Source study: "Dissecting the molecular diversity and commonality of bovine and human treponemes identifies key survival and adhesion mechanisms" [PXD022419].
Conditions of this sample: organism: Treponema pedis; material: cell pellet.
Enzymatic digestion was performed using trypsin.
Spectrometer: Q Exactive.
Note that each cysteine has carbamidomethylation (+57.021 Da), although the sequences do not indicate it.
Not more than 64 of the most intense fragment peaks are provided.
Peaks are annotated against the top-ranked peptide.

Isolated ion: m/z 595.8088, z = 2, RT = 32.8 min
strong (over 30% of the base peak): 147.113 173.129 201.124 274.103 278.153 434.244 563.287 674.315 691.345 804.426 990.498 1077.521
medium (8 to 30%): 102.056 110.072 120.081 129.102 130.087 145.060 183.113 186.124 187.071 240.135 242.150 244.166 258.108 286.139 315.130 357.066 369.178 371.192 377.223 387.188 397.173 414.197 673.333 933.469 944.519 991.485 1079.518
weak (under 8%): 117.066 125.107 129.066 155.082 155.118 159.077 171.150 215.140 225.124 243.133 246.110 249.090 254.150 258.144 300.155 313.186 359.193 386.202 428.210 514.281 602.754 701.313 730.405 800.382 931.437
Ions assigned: 102.056 (E immonium) | 117.066 (internal SG-CO) | 129.102 (y1-H2O) | 130.087 (y1-NH3) | 145.060 (internal SG) | 147.113 (y1) | 159.077 (internal GE-CO) | 173.129 (a2) | 183.113 (b2-H2O) | 187.071 (internal GE) | 201.124 (b2) | 215.140 (internal EL-CO) | 225.124 (internal EL-H2O) | 240.135 (b3-H2O) | 242.150 (internal LQ) | 243.133 (internal EL) | 258.108 (internal QE) | 258.144 (b3) | 274.103 (internal SGE) | 278.153 (y2) | 286.139 (internal EGV) | 300.155 (internal GEL) | 315.130 (internal QEG) | 359.193 (a4) | 369.178 (b4-H2O) | 371.192 (internal ELQ) | 377.223 (y3) | 387.188 (b4) | 414.197 (internal QEGV) | 434.244 (y4) | 563.287 (y5) | 673.333 (y6-H2O) | 674.315 (y6-NH3) | 691.345 (y6) | 804.426 (y7) | 933.469 (y8) | 990.498 (y9) | 1077.521 (y10)
First choice: ISGELQEGVMK
Confidence in the match: 0.99
Other candidates: none close
Modifications: none; Chemical formula: C50H87N13O18S; Share of listed intensity explained: 83%; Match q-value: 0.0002; Neutral mass: 1189.603 Da